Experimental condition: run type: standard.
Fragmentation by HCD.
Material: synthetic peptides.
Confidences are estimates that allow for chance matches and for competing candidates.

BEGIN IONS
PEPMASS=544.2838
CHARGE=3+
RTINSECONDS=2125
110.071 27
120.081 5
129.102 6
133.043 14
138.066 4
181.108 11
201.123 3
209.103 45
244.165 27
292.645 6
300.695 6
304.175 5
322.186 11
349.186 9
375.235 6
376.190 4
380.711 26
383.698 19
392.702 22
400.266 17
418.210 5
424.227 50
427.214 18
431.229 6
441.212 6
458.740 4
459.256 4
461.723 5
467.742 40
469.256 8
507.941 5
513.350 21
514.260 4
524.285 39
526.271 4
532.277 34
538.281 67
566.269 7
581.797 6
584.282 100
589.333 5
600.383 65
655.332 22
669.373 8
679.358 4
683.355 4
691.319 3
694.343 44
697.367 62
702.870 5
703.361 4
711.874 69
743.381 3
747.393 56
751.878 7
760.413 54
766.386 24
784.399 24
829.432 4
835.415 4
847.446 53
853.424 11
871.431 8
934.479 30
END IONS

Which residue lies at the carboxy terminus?
Lysine [K].

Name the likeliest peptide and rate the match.
  HALFDLSSC(cam)SLRPK [99%]

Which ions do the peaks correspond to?
y2 = 244.165 | y3 = 400.266 | y4 = 513.350 | y5 = 600.383 | y5++ = 300.695 | y6 = 760.413 | y6++ = 380.711 | y7 = 847.446 | y7++ = 424.227 | y8 = 934.479 | y8++ = 467.742 | y9++ = 524.285 | y10++ = 581.797 | y11++ = 655.332 | y12++ = 711.874 | y13++ = 747.393 | b2 = 209.103 | b3 = 322.186 | b4 = 469.256 | b5 = 584.282 | b5++ = 292.645 | b6 = 697.367 | b6++ = 349.186 | b7 = 784.399 | b7++ = 392.702 | b8 = 871.431 | b12++ = 694.343 | y1-H2O = 129.102 | y6-NH3 = 743.381 | y7-H2O = 829.432 | y8-H2O++ = 458.740 | y12-H2O++ = 702.870 | y12-NH3++ = 703.361 | b3-H2O = 304.175 | b5-H2O = 566.269 | b6-H2O = 679.358 | b7-H2O = 766.386 | b7-H2O++ = 383.698 | b8-H2O = 853.424 | b8-H2O++ = 427.214 | a2 = 181.108 | a6 = 669.373 | parent-H2O+++ = 538.281 | int. LS = 201.123 | Imm-H = 110.071 | Imm-F = 120.081 | Imm-C(cam) = 133.043

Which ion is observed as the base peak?
m/z 584.282 represents b5, namely the first 5 residues (HALFD), charge 1+.

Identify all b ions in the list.
b2, b3, b4, b5, b6, b7, b8 and b12.

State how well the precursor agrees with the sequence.
A theoretical m/z of 544.2838 puts the error at -0.1 ppm.

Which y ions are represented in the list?
y2, y3, y4, y5, y6, y7, y8, y9, y10, y11, y12 and y13.